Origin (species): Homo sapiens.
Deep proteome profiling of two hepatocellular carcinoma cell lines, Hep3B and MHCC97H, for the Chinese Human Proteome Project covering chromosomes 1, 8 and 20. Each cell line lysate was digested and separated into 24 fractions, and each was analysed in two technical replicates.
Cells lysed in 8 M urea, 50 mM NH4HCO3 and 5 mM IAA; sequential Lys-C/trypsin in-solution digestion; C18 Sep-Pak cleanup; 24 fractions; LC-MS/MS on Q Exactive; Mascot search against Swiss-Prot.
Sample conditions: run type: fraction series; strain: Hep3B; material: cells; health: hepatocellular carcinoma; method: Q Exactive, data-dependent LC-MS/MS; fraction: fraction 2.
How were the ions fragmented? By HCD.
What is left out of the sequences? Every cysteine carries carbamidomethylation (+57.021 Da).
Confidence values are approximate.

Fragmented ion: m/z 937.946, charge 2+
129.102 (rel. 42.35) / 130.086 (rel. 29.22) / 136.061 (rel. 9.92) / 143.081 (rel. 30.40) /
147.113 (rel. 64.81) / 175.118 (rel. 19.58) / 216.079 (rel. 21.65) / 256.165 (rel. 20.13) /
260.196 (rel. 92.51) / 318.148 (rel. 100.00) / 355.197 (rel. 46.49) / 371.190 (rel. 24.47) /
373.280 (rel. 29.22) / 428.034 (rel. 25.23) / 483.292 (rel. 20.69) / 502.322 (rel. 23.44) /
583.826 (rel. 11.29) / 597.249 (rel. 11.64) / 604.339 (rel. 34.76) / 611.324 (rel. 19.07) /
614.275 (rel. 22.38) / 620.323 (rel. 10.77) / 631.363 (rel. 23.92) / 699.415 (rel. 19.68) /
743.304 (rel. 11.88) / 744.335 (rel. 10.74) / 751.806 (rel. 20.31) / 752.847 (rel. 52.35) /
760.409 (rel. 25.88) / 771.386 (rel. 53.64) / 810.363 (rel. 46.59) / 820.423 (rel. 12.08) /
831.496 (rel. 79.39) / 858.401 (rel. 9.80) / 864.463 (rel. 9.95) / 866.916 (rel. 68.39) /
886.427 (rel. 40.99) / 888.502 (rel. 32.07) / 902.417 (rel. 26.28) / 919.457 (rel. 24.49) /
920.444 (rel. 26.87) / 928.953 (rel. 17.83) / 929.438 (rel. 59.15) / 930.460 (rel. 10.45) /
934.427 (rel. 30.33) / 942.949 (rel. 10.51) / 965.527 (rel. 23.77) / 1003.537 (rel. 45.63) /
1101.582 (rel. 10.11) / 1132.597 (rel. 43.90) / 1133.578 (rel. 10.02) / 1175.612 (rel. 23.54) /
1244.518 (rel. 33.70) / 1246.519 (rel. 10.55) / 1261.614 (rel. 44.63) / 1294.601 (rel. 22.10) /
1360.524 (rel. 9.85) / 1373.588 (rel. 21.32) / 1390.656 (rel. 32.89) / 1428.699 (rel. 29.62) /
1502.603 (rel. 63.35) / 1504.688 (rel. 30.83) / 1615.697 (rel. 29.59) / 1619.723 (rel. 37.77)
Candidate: AALDNEEEDKEEEIIK
Est. probability: 0.99
Mods: none; Chemical formula: C78H127N19O34; Theoretical neutral mass: 1873.8793 Da; Explained intensity: 58%; Backbone bonds with an ion: 14 of 15; Source protein: ATP-binding cassette sub-family F member 1 (ABCF1, Q8NE71); Protein's organism: Homo sapiens; Observed mass: 1873.877 Da
Fragment matches: y(1)-H2O at 129.102; y(1)-NH3 at 130.086; b(2) at 143.081; y(1) at 147.113; b(3) at 256.165; y(2) at 260.196; b(4) at 371.190; y(3) at 373.280; y(4) at 502.322; b(6)-NH3 at 597.249; b(6) at 614.275; y(5) at 631.363; b(13)-NH3 2+ at 743.304; y(12)-NH3 2+ at 744.335; b(13) 2+ at 751.806; y(12) 2+ at 752.847; y(6) at 760.409; y(13) 2+ at 810.363; y(14)-NH3 2+ at 858.401; y(14) 2+ at 866.916; y(7) at 888.502; y(15) 2+ at 902.417; prec-H2O 2+ at 928.953; prec-NH3 2+ at 929.438; y(8) at 1003.537; b(11) at 1244.518; y(10) at 1261.614; b(12) at 1373.588; y(11) at 1390.656; b(13) at 1502.603; y(12) at 1504.688; b(14) at 1615.697; y(13) at 1619.723